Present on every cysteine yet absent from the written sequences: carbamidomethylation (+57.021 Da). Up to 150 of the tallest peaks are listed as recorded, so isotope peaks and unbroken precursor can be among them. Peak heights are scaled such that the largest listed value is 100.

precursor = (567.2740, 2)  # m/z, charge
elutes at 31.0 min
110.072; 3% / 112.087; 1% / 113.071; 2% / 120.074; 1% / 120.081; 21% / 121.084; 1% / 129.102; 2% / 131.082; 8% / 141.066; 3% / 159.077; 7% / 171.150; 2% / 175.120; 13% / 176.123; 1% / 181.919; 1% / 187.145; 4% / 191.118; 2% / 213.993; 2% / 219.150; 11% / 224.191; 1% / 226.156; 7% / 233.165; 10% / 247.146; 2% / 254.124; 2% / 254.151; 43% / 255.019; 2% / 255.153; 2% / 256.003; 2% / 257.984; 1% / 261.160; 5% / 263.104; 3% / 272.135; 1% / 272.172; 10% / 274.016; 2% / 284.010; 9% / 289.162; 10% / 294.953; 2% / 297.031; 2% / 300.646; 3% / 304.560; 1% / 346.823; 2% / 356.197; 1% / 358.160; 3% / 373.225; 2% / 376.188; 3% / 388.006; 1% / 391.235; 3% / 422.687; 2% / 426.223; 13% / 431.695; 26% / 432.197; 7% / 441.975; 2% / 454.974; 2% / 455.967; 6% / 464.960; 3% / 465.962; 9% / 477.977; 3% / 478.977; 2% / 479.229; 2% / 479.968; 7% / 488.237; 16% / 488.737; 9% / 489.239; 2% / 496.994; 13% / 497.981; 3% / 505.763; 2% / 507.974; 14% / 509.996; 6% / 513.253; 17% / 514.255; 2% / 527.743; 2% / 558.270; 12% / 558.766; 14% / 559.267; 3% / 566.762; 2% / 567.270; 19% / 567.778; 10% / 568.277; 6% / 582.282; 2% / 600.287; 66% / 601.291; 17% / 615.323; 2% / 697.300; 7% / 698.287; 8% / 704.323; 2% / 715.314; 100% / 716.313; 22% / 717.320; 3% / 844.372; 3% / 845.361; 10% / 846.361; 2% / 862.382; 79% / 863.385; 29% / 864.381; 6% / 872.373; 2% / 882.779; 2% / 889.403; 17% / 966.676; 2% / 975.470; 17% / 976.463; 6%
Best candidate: GTLFDSSHNR (99%)
Modifications: none
Calculated mass: 1132.5261 Da
Protein: Peptidyl-prolyl cis-trans isomerase FKBP9 (FKBP9, O95302)
Protein positions: 180-189
Residues the ladder does not order: G1-T2
Fragment assignments: 110.072 -> immonium H | 112.087 -> immonium R-NH3 | 120.081 -> immonium F | 121.084 -> immonium F 13C | 131.082 -> a2 | 141.066 -> b2-H2O | 159.077 -> b2 | 175.120 -> y1 | 176.123 -> y1 13C | 233.165 -> internal LF-CO | 254.151 -> b3-H2O | 255.153 -> b3-H2O 13C | 261.160 -> internal LF | 263.104 -> internal FD | 272.135 -> y2-NH3 | 289.162 -> y2 | 300.646 -> y5^2 | 358.160 -> y6^2 | 376.188 -> internal LFD | 422.687 -> y7-H2O^2 | 426.223 -> y3 | 431.695 -> y7^2 | 432.197 -> y7^2 13C | 479.229 -> y8-H2O^2 | 488.237 -> y8^2 | 488.737 -> y8^2 13C | 489.239 -> y8^2 13C2 | 513.253 -> y4 | 514.255 -> y4 13C | 558.270 -> parent-H2O^2 | 558.766 -> parent-H2O^2 13C | 559.267 -> parent-H2O^2 13C2 | 567.270 -> parent^2 | 600.287 -> y5 | 601.291 -> y5 13C | 697.300 -> y6-H2O | 698.287 -> y6-NH3 | 715.314 -> y6 | 716.313 -> y6 13C | 717.320 -> y6 13C2 | 844.372 -> y7-H2O | 845.361 -> y7-NH3 | 846.361 -> y7-NH3 13C | 862.382 -> y7 | 863.385 -> y7 13C | 864.381 -> y7 13C2 | 975.470 -> y8

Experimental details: Source species: Homo sapiens. Acquired with HCD fragmentation.